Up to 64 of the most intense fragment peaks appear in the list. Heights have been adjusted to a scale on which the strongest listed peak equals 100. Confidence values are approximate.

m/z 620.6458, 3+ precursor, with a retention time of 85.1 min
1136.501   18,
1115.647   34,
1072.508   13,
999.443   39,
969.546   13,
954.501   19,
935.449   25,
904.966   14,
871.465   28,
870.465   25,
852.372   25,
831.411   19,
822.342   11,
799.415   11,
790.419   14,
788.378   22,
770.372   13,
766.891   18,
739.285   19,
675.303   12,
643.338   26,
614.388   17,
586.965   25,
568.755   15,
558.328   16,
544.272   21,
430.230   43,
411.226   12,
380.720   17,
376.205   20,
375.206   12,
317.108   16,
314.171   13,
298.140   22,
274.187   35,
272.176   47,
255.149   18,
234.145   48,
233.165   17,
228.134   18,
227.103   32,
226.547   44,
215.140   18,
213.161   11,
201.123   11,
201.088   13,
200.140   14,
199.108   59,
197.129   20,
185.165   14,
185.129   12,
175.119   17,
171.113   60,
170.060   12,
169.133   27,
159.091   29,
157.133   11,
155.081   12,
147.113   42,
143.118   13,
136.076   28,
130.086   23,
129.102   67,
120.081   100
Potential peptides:
1. TPEALVLHFIENM[Oxidation]DSK 99%
Modifications: oxidation on M13
Elemental formula: C82H130N20O27S
Mass error: +1.1 ppm
Intensity explained: 45%
Backbone bonds with an ion: 9 of 15
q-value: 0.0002
Taxon: Fervidobacterium pennivorans
Precursor neutral mass: 1858.916 Da
Order taken from the database: A4-L7, E11-D14
Fragment assignments: immonium F = 120.081 | y1-18 = 129.102 | y1-17 = 130.086 | y1 = 147.113 | a2 = 171.113 | b2 = 199.108 | y2 = 234.145 | int PEA = 298.140 | int EAL = 314.171 | int PEAL = 411.226 | y9^2+ = 568.755 | y15^3+ = 586.965 | y6 = 739.285 | y13^2+ = 766.891 | y7-64 = 788.378 | y14-64^2+ = 799.415 | y14^2+ = 831.411 | y7 = 852.372 | y8-64 = 935.449 | y8 = 999.443 | y9-64 = 1072.508 | y9 = 1136.501

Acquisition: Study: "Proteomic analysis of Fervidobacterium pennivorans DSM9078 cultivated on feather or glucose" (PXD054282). Sample species: Fervidobacterium pennivorans DSM 9078. Protease for the digest: trypsin. The spectra were recorded on Orbitrap Exploris 480.